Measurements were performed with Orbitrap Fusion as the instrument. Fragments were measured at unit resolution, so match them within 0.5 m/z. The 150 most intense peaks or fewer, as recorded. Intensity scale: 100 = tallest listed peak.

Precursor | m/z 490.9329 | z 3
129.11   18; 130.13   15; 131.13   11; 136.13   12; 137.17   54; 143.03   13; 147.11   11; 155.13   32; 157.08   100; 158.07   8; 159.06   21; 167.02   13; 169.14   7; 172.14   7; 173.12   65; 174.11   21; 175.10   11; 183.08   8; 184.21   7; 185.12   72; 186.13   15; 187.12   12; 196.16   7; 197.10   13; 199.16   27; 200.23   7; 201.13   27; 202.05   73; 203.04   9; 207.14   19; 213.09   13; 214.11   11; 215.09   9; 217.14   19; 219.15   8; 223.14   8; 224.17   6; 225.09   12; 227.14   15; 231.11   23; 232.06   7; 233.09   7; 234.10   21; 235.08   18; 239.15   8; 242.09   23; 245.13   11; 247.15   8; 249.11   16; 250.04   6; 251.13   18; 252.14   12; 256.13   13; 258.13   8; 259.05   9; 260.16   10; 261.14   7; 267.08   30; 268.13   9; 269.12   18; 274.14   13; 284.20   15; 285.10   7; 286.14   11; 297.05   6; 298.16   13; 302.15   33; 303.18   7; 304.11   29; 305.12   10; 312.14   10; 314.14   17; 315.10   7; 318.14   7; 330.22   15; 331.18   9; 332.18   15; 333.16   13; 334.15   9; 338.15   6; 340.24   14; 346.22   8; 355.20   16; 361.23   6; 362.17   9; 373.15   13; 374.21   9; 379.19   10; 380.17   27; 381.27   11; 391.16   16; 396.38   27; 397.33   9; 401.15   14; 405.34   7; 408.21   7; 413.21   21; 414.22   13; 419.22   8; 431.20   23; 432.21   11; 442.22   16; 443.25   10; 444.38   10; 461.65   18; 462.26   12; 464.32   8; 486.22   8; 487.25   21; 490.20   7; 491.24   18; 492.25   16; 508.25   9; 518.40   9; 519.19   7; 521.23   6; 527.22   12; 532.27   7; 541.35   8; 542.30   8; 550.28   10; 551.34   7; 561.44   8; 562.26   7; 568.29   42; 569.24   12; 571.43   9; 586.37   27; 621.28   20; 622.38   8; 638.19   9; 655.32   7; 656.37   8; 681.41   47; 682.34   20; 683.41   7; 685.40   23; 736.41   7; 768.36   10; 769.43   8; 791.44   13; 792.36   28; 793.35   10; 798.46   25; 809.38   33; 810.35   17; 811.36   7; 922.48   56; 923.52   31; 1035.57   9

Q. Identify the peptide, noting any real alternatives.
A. SNFSILQLHEFK(+8.01) (secure, 99%)

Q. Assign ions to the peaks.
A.
y1	155.13
y2	302.15
y3	431.20
y4	568.29
y5	681.41
y6	809.38
y6²⁺	405.34
y7	922.48
y8	1035.57
y8²⁺	518.40
b2	202.05
y1-H2O	137.17
y2-H2O	284.20
y3-H2O	413.21
y4-H2O	550.28
b4-NH3	419.22
b5-NH3	532.27
y4 iso1	569.24
y5 iso1	682.34
y6 iso1	810.35
y7 iso1	923.52

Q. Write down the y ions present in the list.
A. y1, y2, y3, y4, y5, y6, y7 and y8.

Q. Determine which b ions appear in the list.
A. b2.

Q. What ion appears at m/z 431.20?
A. What appears at m/z 431.20 is y3, namely the last 3 residues (EFK), charge 1+.

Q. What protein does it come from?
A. Syndetin (VPS50, Q96JG6), residues 476 to 487.